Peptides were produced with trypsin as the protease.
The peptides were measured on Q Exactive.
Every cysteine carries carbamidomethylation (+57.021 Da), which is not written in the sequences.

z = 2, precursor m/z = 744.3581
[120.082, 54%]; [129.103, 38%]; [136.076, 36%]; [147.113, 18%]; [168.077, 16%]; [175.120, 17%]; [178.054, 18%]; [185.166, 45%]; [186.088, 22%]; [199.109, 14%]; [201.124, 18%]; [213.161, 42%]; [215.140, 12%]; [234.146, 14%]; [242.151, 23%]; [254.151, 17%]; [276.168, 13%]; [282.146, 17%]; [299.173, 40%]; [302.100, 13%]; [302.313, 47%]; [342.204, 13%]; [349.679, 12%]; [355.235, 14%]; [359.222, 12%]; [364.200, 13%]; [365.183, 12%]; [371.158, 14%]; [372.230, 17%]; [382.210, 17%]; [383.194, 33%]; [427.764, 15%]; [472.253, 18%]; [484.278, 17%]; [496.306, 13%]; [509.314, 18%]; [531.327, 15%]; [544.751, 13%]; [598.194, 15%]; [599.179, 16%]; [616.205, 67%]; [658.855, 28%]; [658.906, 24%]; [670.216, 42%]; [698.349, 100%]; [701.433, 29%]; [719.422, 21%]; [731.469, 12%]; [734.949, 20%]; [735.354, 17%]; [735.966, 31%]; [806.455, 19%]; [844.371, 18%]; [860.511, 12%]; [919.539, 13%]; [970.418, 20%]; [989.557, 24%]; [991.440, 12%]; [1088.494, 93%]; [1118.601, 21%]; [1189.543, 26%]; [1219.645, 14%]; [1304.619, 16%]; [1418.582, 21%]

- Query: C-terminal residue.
  Lysine, i.e. K.

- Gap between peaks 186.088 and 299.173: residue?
  The residue matching the gap of 113.085 is leucine or isoleucine (L/I), residue mass 113.084.

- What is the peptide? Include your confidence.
  QGLTPFACAMTYK - 99%

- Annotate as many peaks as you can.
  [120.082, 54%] [F immonium]; [129.103, 38%] [y1-H2O]; [136.076, 36%] [Y immonium]; [147.113, 18%] [y1]; [168.077, 16%] [b2-H2O]; [175.120, 17%] [?]; [178.054, 18%] [?]; [185.166, 45%] [?]; [186.088, 22%] [b2]; [199.109, 14%] [?]; [201.124, 18%] [?]; [213.161, 42%] [?]; [215.140, 12%] [?]; [234.146, 14%] [?]; [242.151, 23%] [?]; [254.151, 17%] [?]; [276.168, 13%] [?]; [282.146, 17%] [b3-NH3]; [299.173, 40%] [b3]; [302.100, 13%] [?]; [302.313, 47%] [?]; [342.204, 13%] [?]; [349.679, 12%] [?]; [355.235, 14%] [?]; [359.222, 12%] [?]; [364.200, 13%] [?]; [365.183, 12%] [?]; [371.158, 14%] [?]; [372.230, 17%] [?]; [382.210, 17%] [b4-H2O]; [383.194, 33%] [b4-NH3]; [427.764, 15%] [?]; [472.253, 18%] [?]; [484.278, 17%] [?]; [496.306, 13%] [?]; [509.314, 18%] [?]; [531.327, 15%] [?]; [544.751, 13%] [y9++]; [598.194, 15%] [?]; [599.179, 16%] [?]; [616.205, 67%] [?]; [658.855, 28%] [?]; [658.906, 24%] [?]; [670.216, 42%] [?]; [698.349, 100%] [b7-NH3]; [701.433, 29%] [?]; [719.422, 21%] [?]; [731.469, 12%] [?]; [734.949, 20%] [?]; [735.354, 17%] [precursor-H2O++]; [735.966, 31%] [?]; [806.455, 19%] [?]; [844.371, 18%] [y7]; [860.511, 12%] [?]; [919.539, 13%] [?]; [970.418, 20%] [?]; [989.557, 24%] [?]; [991.440, 12%] [y8]; [1088.494, 93%] [y9]; [1118.601, 21%] [?]; [1189.543, 26%] [y10]; [1219.645, 14%] [?]; [1304.619, 16%] [?]; [1418.582, 21%] [?]